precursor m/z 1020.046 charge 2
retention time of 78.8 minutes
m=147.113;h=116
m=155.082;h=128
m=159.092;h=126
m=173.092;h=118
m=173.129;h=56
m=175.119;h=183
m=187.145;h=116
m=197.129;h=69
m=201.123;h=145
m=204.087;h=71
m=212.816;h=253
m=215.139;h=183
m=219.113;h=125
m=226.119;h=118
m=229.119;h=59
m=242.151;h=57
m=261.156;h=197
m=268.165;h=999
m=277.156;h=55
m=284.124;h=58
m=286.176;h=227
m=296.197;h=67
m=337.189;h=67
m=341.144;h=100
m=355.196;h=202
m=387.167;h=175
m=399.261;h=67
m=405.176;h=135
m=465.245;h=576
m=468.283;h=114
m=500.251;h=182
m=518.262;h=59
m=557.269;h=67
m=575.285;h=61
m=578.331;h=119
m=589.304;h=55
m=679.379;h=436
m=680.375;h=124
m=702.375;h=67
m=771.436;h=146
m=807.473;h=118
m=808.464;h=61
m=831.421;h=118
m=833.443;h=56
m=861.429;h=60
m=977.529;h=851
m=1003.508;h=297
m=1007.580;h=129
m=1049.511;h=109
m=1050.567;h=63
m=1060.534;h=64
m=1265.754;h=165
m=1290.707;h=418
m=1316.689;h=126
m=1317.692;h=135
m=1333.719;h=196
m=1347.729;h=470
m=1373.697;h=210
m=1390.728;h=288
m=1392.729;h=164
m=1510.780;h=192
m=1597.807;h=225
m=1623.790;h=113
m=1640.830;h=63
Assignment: unassigned
Neutral mass: 2038.077 Da

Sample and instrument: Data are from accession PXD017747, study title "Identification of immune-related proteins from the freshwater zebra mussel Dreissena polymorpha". Organism: Dreissena polymorpha. The peptides result from digestion with trypsin. The measurements were made on Q Exactive HF.